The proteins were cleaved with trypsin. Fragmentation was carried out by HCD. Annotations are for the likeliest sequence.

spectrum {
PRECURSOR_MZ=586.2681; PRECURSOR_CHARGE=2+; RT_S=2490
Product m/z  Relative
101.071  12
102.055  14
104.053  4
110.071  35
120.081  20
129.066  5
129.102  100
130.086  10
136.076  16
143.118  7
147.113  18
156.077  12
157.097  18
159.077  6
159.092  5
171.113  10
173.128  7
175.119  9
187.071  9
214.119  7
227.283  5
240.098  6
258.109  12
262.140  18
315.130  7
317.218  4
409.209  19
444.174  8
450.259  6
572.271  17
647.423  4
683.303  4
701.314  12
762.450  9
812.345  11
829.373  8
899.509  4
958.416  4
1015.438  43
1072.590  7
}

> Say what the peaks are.
147.11 [y(1)], 262.14 [y(2)], 409.21 [y(3)], 572.27 [y(4)], 701.31 [y(5)], 829.37 [y(6)], 958.42 [y(7)], 1015.44 [y(8)], 157.10 [b(1)], 214.12 [b(2)], 130.09 [y(1)-NH3], 683.30 [y(5)-H2O], 812.35 [y(6)-NH3], 129.10 [a(1)], 159.08 [GE-CO internal], 187.07 [GE internal], 240.10 [EQ-H2O internal], 258.11 [EQ internal], 315.13 [GEQ internal], 444.17 [GEQE internal], 101.07 [immonium Q], 102.06 [immonium E], 120.08 [immonium F], 136.08 [immonium Y]

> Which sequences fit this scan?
{"(+43.01)-IGEQEYFDK": "fairly high"}

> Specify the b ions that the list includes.
b1 and b2.

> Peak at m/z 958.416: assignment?
What appears at m/z 958.416 is y(7), namely the last 7 residues (EQEYFDK), charge 1+.

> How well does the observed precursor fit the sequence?
Computed m/z 586.2669, giving +2.0 ppm error.